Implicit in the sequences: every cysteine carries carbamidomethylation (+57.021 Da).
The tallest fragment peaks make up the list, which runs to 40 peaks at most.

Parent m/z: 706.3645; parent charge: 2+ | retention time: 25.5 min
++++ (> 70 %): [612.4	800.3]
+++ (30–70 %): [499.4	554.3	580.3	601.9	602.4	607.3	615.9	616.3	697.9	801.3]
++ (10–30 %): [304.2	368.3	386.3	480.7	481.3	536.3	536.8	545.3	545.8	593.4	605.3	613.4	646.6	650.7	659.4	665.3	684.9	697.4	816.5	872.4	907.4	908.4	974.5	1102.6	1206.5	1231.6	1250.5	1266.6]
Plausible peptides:
  GLKSIIGM[Oxidation]GTGAGAY, 0.99
Mods: oxidation on M8
Calculated mass: 1410.7177 Da
Bonds covered: 8 of 14
Protein match: Protein NDRG1 (NDRG1, Q92597)
Protein positions: 130-144
Taxon: Homo sapiens
Precursor neutral mass: 1410.714 Da
Stretches of unproven order: G1-S4, G7-M8, G9-T10, G11-A12
Annotation: 800.3: y9; 386.3: b4; 499.4: b5; 612.4: b6; 816.5: b8; 974.5: b10; 1102.6: b12; 580.3: b13(2+); 615.9: b14(2+); 368.3: b4-H2O; 481.3: b5-H2O; 697.4: p-H2O(2+); 613.4: b6 M+1; 801.3: y9 M+1

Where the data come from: The sample originates from Homo sapiens. Retina homogenised, reduced/alkylated, in-solution digestion with trypsin, chymotrypsin or LysC+AspN; Evosep One C18 (30 samples/day), timsTOF Pro 2, positive mode dda-PASEF. Conditions of this sample: material: neural retina; clinical group: healthy (no visual impairment). The digestion used chymotrypsin. MS used: timsTOF Pro 2. The fragment scans are low resolution (about ±0.5 m/z).